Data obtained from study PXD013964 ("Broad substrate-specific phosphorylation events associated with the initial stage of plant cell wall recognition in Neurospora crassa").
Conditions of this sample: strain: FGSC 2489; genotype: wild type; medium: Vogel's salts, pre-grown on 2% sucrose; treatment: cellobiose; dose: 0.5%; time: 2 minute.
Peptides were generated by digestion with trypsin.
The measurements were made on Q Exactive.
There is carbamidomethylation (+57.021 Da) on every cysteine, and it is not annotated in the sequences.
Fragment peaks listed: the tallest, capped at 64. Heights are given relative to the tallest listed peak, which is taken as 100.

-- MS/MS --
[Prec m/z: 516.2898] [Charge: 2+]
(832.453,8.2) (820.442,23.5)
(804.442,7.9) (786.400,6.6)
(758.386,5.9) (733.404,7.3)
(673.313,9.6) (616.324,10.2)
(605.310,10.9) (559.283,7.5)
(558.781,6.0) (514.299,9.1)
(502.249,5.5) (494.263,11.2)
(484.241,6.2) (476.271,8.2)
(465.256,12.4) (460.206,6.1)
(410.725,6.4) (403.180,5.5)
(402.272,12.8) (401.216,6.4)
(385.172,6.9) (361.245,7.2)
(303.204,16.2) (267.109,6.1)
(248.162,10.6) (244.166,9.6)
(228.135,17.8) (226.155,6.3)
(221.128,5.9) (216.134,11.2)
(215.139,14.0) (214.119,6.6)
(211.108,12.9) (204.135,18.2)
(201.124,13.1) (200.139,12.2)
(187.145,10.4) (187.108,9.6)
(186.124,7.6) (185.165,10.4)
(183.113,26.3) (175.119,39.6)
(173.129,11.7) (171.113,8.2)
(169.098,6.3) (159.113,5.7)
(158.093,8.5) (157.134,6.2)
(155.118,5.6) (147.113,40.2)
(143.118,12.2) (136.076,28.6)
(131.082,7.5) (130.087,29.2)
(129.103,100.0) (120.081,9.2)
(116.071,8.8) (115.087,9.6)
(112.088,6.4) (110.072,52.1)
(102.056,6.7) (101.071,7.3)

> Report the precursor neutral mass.
The calculation (m/z − 1.00728) × 2 returns 1030.565 Da.

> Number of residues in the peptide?
10 residues long.

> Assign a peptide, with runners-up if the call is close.
LNSDTVVVGK
Confidence in the match: near certain
Close rivals: none close

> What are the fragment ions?
147.113: y1, 204.135: y2, 303.204: y3, 402.272: y4, 804.442: y8, 228.135: b2, 129.103: y1-H2O, 130.087: y1-NH3, 186.124: y2-H2O, 187.108: y2-NH3, 211.108: b2-NH3, 200.139: a2

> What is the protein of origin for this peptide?
ATP-dependent permease MDL2 (NCU04117, F5HH04), residues 292 to 301.

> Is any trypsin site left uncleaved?
Missed cleavages: none.

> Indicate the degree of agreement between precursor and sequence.
The calculated m/z comes out at 516.2902, for an error of -0.8 ppm.